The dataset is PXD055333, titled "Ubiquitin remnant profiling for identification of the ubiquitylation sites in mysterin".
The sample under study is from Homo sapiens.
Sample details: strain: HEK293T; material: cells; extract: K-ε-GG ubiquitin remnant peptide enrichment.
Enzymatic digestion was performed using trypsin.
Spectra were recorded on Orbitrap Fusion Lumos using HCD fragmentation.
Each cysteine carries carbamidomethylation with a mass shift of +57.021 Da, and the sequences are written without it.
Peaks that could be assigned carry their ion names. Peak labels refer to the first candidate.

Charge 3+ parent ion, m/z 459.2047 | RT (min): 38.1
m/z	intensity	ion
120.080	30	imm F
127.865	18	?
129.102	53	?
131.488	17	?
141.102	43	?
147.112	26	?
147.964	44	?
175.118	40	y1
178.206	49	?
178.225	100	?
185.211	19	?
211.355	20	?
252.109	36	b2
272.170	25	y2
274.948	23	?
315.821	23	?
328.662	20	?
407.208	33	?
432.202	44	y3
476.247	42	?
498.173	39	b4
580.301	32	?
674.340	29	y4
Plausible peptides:
1. HNMDFGK[GG]CPR (99%)
Modified residues: a diglycine remnant of ubiquitin on K7 | Chemical formula: C56H86N20O17S2 | Theoretical neutral mass: 1374.5921 Da | Error: +0.1 ppm | Share of listed intensity explained: 30% | Cleavages seen: 6 of 9 | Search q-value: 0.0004 | Measured neutral mass: 1374.592 Da | Stretches of unproven order: H1-N2, M3-D4, F5-G6